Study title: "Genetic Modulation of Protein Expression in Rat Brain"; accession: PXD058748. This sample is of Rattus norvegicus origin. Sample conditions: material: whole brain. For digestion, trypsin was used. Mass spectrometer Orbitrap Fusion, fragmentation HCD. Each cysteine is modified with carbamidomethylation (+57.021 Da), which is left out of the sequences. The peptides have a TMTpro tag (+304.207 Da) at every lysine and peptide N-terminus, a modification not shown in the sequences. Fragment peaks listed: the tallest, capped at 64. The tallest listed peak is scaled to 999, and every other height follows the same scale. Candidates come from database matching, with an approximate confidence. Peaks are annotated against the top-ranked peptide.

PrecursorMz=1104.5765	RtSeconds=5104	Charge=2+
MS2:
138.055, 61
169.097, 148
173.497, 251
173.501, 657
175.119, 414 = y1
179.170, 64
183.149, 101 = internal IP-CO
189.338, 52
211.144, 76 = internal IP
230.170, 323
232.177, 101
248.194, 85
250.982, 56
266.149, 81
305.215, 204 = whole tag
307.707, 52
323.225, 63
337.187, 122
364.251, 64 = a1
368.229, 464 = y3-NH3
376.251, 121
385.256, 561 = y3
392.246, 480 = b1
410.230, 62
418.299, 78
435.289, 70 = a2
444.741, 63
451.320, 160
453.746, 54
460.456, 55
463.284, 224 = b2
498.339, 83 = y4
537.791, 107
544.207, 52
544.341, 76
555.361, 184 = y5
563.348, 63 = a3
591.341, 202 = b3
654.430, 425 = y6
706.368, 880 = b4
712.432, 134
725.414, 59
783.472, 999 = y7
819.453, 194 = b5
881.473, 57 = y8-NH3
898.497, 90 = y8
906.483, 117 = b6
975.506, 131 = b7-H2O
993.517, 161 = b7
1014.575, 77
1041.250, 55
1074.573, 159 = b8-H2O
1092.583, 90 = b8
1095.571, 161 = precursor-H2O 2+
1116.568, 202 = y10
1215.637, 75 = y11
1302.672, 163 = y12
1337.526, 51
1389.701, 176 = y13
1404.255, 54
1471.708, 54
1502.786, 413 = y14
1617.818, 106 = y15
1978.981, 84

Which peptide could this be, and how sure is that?
SAQDLSSVSMDEVGIPLR
Confidence: 99%

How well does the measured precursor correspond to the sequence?
Theoretical m/z 1104.5787; mass error -2.0 ppm.

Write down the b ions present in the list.
b1, b2, b3, b4, b5, b6, b7 and b8.